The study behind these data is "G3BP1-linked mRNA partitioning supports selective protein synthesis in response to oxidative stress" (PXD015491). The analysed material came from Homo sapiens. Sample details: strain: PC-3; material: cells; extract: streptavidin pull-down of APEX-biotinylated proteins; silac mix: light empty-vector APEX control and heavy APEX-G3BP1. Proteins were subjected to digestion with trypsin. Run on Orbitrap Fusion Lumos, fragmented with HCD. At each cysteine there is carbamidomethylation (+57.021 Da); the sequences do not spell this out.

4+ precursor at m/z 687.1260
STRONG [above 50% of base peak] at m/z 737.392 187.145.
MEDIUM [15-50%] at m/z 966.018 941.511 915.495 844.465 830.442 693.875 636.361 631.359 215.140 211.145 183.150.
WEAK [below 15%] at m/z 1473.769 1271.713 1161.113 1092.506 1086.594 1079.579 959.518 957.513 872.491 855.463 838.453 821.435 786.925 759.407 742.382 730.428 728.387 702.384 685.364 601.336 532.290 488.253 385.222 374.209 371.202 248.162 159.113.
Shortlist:
1. TIPLYNLTGLSVSN[Deamidated]GKDQLVVFHTK, 99%
Modifications: deamidation on N14
Formula: C125H201N31O38
Monoisotopic mass: 2744.4749 Da
Error: +0.0 ppm
Share of listed intensity explained: 80%
Bonds covered: 16 of 24
Observed mass: 2744.475 Da
Matched peaks: 248.16 (y2), 385.22 (y3), 532.29 (y4), 631.36 (y5), 730.43 (y6), 1086.59 (y9), 1271.71 (y11), 636.36 (y11++), 693.88 (y12++), 1473.77 (y13), 737.39 (y13++), 786.93 (y14++), 915.50 (y17++), 966.02 (y18++), 1079.58 (y20++), 1161.11 (y21++), 844.47 (y23+++), 215.14 (b2), 702.38 (b6), 728.39 (y13-H2O++), 957.51 (y18-NH3++), 685.36 (b6-NH3), 187.15 (a2), 183.15 (int IP-CO), 211.15 (int IP), 374.21 (int PLY), 488.25 (int PLYN), 601.34 (int PLYNL)